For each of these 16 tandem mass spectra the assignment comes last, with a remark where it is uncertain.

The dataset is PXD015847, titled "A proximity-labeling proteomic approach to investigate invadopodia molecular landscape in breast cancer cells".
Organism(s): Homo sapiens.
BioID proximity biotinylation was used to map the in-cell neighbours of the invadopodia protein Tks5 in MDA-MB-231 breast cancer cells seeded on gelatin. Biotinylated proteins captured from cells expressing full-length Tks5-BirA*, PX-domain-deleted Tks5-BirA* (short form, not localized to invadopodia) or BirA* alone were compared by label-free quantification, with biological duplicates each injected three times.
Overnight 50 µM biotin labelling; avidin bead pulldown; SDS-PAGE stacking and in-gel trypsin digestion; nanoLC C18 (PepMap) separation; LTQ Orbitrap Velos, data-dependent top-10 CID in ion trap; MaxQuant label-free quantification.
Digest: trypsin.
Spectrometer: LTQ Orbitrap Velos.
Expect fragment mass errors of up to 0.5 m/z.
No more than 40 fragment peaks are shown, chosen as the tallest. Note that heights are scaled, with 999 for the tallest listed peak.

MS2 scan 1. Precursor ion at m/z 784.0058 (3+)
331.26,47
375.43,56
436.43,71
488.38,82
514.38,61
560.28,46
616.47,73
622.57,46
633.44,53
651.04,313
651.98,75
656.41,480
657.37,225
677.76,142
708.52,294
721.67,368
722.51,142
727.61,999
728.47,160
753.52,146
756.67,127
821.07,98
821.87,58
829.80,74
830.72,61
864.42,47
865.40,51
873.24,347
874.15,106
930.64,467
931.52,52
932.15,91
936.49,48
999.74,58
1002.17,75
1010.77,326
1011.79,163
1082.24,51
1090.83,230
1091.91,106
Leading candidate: GIC[Carbamidomethyl]C[Carbamidomethyl]DSQNN[Deamidated]GSEGVSKPPSEAR
Match confidence: probable
Alternatives: GIC[Carbamidomethyl]C[Carbamidomethyl]DSQN[Deamidated]NGSEGVSKPPSEAR (unlikely)
The site of the modification is ambiguous.
Formula: C91H148N30O39S2
Explained intensity: 62%
Backbone bonds with an ion: 10 of 21
Neutral mass: 2348.996 Da
What each peak is under the best match: 656.41 -> y6; 436.43 -> y8++ +SK; 514.38 -> y10++ +GV; 622.57 -> y12++ +SE; 651.04 -> y13++ +G; 708.52 -> y14++ +N[Deamidated]; 873.24 -> y17++ +SQN; 930.64 -> y18++ +D; 1010.77 -> y19++ +C[Carbamidomethyl]; 1090.83 -> y20++ +C[Carbamidomethyl]; 727.61 -> y20+++; 331.26 -> b3 +GIC[Carbamidomethyl]; 756.67 -> y15-H2O++ or y15-NH3++; 657.37 -> y6 iso1

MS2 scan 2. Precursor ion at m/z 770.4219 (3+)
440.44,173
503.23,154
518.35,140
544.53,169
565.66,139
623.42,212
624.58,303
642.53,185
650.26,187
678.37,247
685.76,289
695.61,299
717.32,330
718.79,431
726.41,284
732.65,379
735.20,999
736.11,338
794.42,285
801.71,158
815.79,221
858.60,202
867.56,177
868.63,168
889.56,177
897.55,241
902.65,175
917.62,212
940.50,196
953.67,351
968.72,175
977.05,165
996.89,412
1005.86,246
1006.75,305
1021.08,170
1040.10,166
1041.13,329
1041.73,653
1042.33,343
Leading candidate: NLAGPVEIIGNIM[Carbamidomethyl]EISNLLNK
Match confidence: unlikely
Alternatives: NLAGPVEIIGNIMEISNLLNK[Carbamidomethyl] (unlikely)
The site of the modification is ambiguous.
Neutral mass: 2308.244 Da
What each peak is under the best match: 1041.73 -> y19++; 794.42 -> b8; 889.56 -> b9-H2O; 968.72 -> b18++ or y17-H2O++

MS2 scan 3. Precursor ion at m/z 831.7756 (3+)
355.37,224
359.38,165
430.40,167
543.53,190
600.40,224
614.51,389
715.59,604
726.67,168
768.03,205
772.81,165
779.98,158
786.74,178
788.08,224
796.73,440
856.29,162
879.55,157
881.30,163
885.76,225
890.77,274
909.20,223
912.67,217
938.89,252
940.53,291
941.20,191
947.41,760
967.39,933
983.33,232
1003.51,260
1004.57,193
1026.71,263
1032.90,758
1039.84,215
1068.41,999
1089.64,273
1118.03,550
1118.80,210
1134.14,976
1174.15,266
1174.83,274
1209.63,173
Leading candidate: AVSGASAGDYSD[Carbamidomethyl]AIETLLTAIAVIK
Match confidence: unlikely
Alternatives: AVSGASAGDYSDAIE[Carbamidomethyl]TLLTAIAVIK (unlikely); [Carbamidomethyl]-AVSGASAGDYSDAIETLLTAIAVIK (unlikely); AVSGASAGD[Carbamidomethyl]YSDAIETLLTAIAVIK (unlikely)
The site of the modification is ambiguous.
Neutral mass: 2492.305 Da
What each peak is under the best match: 359.38 -> y3 +VIK; 430.40 -> y4 +A; 543.53 -> y5 +I; 614.51 -> y6 +A; 715.59 -> y7 +T; 947.41 -> y17++; 879.55 -> b10; 1209.63 -> b13 +SD[Carbamidomethyl]A; 726.67 -> b15++ +IE; 940.53 -> b19++; 1032.90 -> b21++ +AI; 1068.41 -> b22++ +A; 1118.03 -> b23++ +V; 1174.15 -> b24++ +I; 768.03 -> b16-H2O++

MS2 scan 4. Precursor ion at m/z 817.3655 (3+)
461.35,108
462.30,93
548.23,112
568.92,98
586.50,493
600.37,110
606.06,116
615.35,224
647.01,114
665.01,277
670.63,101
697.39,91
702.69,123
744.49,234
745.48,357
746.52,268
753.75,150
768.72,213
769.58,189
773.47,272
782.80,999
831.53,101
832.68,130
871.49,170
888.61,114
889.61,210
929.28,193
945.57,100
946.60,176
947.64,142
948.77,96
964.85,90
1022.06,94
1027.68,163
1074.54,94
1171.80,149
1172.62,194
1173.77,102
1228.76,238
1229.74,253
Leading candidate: none found
Neutral mass: 2449.075 Da

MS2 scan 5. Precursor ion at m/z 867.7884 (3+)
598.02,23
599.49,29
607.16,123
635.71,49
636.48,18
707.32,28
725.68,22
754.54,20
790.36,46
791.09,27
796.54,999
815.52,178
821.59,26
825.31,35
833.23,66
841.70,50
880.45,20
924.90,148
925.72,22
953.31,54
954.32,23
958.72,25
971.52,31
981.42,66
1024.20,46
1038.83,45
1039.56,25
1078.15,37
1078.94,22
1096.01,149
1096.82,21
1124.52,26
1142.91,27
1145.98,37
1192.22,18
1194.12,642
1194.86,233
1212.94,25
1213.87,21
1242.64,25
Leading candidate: [Carbamidomethyl]-ASPVNDIFC[Carbamidomethyl]QSLPGSPFKPLTLR
Match confidence: unlikely
Alternatives: none in contention
Neutral mass: 2600.343 Da
What each peak is: 599.49 -> y5; 971.52 -> y8 +PFK; 607.16 -> y11++ +PGS; 924.90 -> y16++; 1038.83 -> y18++ +DI; 1096.01 -> y19++ +N; 1194.12 -> y21++ +PV; 796.54 -> y21+++; 754.54 -> b7

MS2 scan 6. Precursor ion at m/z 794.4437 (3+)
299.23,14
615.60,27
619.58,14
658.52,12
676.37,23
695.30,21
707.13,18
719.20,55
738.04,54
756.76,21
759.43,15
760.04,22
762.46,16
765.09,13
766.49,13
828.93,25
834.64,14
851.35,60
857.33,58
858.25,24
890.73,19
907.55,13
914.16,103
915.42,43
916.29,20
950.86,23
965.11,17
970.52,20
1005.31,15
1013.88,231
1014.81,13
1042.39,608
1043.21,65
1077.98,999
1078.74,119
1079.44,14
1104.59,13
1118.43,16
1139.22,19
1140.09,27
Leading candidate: NLAGPVEIIGN[Deamidated]IMEISNLLNKK
Match confidence: possible
Alternatives: NLAGPVEIIGNIMEISN[Deamidated]LLNKK (unlikely); NLAGPVEIIGNIMEISNLLN[Deamidated]KK (unlikely)
The site of the modification is ambiguous.
Neutral mass: 2380.309 Da
What each peak is under the best match: 615.60 -> y5; 738.04 -> y13++; 851.35 -> y15++ +II; 915.42 -> y16++ +E; 1013.88 -> y18++ +PV; 676.37 -> y18+++; 1042.39 -> y19++ +G; 695.30 -> y19+++; 1077.98 -> y20++ +A; 756.76 -> y21+++ +L

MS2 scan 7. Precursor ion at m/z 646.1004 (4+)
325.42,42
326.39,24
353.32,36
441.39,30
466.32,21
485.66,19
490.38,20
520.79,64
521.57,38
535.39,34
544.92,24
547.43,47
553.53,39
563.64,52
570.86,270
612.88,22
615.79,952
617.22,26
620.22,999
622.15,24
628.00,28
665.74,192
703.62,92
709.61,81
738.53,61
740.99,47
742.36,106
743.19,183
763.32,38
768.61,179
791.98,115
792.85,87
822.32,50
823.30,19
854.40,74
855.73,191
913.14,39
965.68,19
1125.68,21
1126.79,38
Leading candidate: no confident match
Neutral mass: 2580.372 Da

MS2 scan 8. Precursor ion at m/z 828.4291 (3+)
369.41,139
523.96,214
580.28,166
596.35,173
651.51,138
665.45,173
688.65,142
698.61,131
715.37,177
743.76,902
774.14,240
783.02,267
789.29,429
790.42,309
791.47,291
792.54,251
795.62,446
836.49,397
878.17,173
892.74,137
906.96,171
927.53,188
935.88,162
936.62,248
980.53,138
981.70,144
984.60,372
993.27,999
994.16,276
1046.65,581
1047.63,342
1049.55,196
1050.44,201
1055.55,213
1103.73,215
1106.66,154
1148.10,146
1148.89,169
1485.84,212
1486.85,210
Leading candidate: none found
Neutral mass: 2482.265 Da

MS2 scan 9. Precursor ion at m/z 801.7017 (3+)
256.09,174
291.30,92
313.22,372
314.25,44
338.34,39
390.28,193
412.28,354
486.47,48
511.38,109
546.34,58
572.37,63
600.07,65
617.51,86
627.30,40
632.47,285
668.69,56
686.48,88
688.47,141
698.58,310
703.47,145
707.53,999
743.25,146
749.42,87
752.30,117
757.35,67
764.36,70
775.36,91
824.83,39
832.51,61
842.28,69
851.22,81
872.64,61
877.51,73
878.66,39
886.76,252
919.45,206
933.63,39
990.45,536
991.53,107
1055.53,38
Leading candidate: [Carbamidomethyl]-GSKSEDSELPPQTASEAPSEGSR
Match confidence: unlikely
Alternatives: GSKSE[Carbamidomethyl]DSELPPQTASEAPSEGSR (unlikely); GSKSED[Carbamidomethyl]SELPPQTASEAPSEGSR (unlikely); GSK[Carbamidomethyl]SEDSELPPQTASEAPSEGSR (unlikely)
The site of the modification is ambiguous.
Neutral mass: 2402.083 Da
What each peak is under the best match: 632.47 -> y6; 703.47 -> y7 +A; 832.51 -> y8 +E; 919.45 -> y9 +S; 877.51 -> b8; 743.25 -> b14++; 851.22 -> b16++ +SE; 886.76 -> b17++ +A; 686.48 -> y7-NH3; 313.22 -> b3-NH3; 698.58 -> b13-H2O++ or y14-H2O++; 707.53 -> y14++ or b13++; 990.45 -> y10 or b9; 878.66 -> b8 iso1

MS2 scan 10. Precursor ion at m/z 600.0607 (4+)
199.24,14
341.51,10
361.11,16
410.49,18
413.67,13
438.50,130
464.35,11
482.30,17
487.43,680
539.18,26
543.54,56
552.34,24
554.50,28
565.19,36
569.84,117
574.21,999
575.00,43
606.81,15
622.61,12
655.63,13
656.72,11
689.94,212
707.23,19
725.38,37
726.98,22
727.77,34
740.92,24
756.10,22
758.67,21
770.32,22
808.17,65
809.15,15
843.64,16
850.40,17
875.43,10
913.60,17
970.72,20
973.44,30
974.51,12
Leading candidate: no peptide assigned
Neutral mass: 2396.214 Da

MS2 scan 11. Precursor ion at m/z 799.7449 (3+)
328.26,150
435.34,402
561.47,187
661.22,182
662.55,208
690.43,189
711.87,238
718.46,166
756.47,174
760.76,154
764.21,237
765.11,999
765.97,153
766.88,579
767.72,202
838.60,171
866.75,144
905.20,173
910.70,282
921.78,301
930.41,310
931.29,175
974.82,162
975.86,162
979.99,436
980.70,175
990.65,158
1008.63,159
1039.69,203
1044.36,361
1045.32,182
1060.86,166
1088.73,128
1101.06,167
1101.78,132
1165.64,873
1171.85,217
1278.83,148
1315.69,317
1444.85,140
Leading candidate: VPLEVQEADEAKLQQ[Deamidated]TEAELR
Match confidence: possible
Alternatives: VPLEVQEADEAKLQ[Deamidated]QTEAELR (unlikely); VPLEVQ[Deamidated]EADEAKLQQTEAELR (unlikely)
The site of the modification is ambiguous.
Neutral mass: 2396.213 Da
What each peak is under the best match: 718.46 -> y6; 1088.73 -> y9 +LQQ[Deamidated]; 866.75 -> y15++; 930.41 -> y16++ +Q; 979.99 -> y17++ +V; 1044.36 -> y18++ +E; 1101.06 -> y19++ +L; 711.87 -> b13++; 766.88 -> y13++ or y20+++

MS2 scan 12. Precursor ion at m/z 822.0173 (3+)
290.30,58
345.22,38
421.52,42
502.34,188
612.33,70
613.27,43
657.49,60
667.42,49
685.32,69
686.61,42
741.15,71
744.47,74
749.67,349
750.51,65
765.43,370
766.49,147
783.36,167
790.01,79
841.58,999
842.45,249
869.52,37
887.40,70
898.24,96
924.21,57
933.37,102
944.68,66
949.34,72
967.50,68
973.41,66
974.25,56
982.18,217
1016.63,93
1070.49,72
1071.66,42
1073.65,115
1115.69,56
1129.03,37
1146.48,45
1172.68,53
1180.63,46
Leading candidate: RGS[Phospho]TTSIPSPQSDGGDPNQPDDR
Match confidence: possible
Alternatives: RGST[Phospho]TSIPSPQSDGGDPNQPDDR (unlikely); RGSTTS[Phospho]IPSPQSDGGDPNQPDDR (unlikely); RGSTT[Phospho]SIPSPQSDGGDPNQPDDR (unlikely)
The site of the modification is ambiguous.
Neutral mass: 2463.030 Da
What each peak is under the best match: 290.30 -> y2 +DR; 502.34 -> y4 +PD; 744.47 -> y6 +NQ; 1070.49 -> y10; 749.67 -> y14++; 898.24 -> y17++ +IPS; 783.36 -> b7; 967.50 -> b9 +PS; 982.18 -> b19++; 612.33 -> y5-H2O; 765.43 -> b7-H2O; 841.58 -> y16++ or y7; 933.37 -> b19-H3PO4++ or y18-NH3++; 766.49 -> b7-H2O iso1; 1071.66 -> y10 iso1

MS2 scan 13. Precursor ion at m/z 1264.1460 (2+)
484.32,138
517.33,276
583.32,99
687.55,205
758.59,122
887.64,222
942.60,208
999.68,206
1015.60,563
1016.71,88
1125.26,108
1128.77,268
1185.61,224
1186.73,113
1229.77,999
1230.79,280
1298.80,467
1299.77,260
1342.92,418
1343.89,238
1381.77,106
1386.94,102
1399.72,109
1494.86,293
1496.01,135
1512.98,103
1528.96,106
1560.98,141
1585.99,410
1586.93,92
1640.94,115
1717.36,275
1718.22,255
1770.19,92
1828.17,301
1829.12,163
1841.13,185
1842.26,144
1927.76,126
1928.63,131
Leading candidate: [Carbamidomethyl]-VEESVVNQGWITLQEAGINLDR
Match confidence: possible
Alternatives: VE[Carbamidomethyl]ESVVNQGWITLQEAGINLDR (unlikely); VEE[Carbamidomethyl]SVVNQGWITLQEAGINLDR (unlikely)
The site of the modification is ambiguous.
Neutral mass: 2526.277 Da
What each peak is under the best match: 517.33 -> y4; 687.55 -> y6 +GI; 758.59 -> y7 +A; 887.64 -> y8 +E; 1015.60 -> y9 +Q; 1128.77 -> y10 +L; 1229.77 -> y11 +T; 1342.92 -> y12 +I; 1528.96 -> y13 +W; 1585.99 -> y14 +G; 1828.17 -> y16 +NQ; 942.60 -> b8; 999.68 -> b9 +G; 1185.61 -> b10 +W; 1298.80 -> b11 +I; 1399.72 -> b12 +T; 1512.98 -> b13 +L; 1640.94 -> b14 +Q; 1841.13 -> b16 +EA; 484.32 -> b4-H2O; 583.32 -> b5-H2O; 1381.77 -> b12-H2O; 1494.86 -> b13-H2O; 1016.71 -> y9 iso1; 1186.73 -> b10 iso1; 1230.79 -> y11 iso1; 1299.77 -> b11 iso1; 1343.89 -> y12 iso1; 1496.01 -> b13-H2O iso1; 1586.93 -> y14 iso1; 1829.12 -> y16 iso1; 1842.26 -> b16 iso1

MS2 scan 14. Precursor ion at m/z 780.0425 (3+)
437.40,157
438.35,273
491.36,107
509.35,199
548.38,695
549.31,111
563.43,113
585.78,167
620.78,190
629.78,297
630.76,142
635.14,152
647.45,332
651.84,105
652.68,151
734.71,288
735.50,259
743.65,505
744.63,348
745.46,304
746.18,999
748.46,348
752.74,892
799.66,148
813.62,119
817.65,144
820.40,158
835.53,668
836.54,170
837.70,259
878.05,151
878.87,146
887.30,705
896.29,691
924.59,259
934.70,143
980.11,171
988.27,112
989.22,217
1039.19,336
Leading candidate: KGALETDN[Deamidated]SNSSAQVSTVGQTSR
Match confidence: unlikely
Alternatives: KGALETDNSN[Deamidated]SSAQVSTVGQTSR (unlikely); KGALETDNSNSSAQ[Deamidated]VSTVGQTSR (unlikely)
The site of the modification is ambiguous.
Neutral mass: 2337.106 Da
What each peak is under the best match: 491.36 -> y4; 548.38 -> y5 +G; 647.45 -> y6 +V; 748.46 -> y7 +T; 835.53 -> y8 +S; 934.70 -> y9 +V; 752.74 -> b15++; 896.29 -> b18++ +STV; 924.59 -> b19++ +G; 1039.19 -> b21++ +QT; 743.65 -> b15-H2O++; 837.70 -> b17-H2O++; 549.31 -> y5 iso1; 836.54 -> y8 iso1

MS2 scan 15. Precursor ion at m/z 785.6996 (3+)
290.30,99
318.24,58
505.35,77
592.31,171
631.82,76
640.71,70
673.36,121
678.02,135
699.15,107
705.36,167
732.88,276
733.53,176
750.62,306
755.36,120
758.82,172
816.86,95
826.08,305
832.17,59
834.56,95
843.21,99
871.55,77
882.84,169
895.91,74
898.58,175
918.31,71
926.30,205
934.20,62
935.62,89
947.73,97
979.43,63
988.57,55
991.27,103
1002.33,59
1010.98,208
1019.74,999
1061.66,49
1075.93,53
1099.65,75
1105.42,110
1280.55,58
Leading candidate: none found
Neutral mass: 2354.077 Da

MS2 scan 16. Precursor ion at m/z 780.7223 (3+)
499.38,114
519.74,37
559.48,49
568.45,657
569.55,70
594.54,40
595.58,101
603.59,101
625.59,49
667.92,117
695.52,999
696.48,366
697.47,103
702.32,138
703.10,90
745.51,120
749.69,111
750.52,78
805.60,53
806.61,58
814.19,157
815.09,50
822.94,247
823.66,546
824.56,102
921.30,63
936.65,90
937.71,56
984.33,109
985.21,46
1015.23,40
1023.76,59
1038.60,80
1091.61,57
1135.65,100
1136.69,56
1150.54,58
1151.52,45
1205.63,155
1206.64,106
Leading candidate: SEGVGTC[Carbamidomethyl]SEKDPGVLQ[Deamidated]PVPLGGR
Match confidence: possible
Alternatives: SEGVGTC[Carbamidomethyl]SEKDPGVLQPVPLGGR via the M+1 peak (unlikely)
The 1 Da shift has two readings: isotope or deamidation.
Neutral mass: 2339.145 Da
What each peak is under the best match: 499.38 -> y5; 695.52 -> y7 +PV; 984.33 -> y19++; 1150.54 -> b11; 702.32 -> b14++ +PGV; 823.66 -> b16++ +LQ[Deamidated]; 806.61 -> y8-H2O; 696.48 -> y7 iso1; 1151.52 -> b11 iso1